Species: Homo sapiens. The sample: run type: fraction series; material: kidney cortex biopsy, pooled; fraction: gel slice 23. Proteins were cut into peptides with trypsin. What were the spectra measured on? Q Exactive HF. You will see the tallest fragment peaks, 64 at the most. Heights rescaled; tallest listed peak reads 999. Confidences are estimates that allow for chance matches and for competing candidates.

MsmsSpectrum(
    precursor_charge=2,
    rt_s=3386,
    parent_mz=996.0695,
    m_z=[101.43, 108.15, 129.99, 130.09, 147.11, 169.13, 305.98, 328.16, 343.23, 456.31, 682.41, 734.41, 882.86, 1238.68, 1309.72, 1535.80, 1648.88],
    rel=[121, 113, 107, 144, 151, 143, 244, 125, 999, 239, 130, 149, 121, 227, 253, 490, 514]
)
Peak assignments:
343.23,y3
1648.88,b16
1535.80,b15
1309.72,b13
456.31,y4
1238.68,b12
147.11,y1
130.09,y1-17
682.41,y6
328.16,b4
Top hit: NAAALSQALRLEAPELPVK (prob. 0.90)
Modifications: none
Precursor mass error: +1.7 ppm
Intensity explained: 77%
Bond coverage: 6 of 18
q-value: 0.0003
Taxon: Homo sapiens
Neutral mass: 1990.124 Da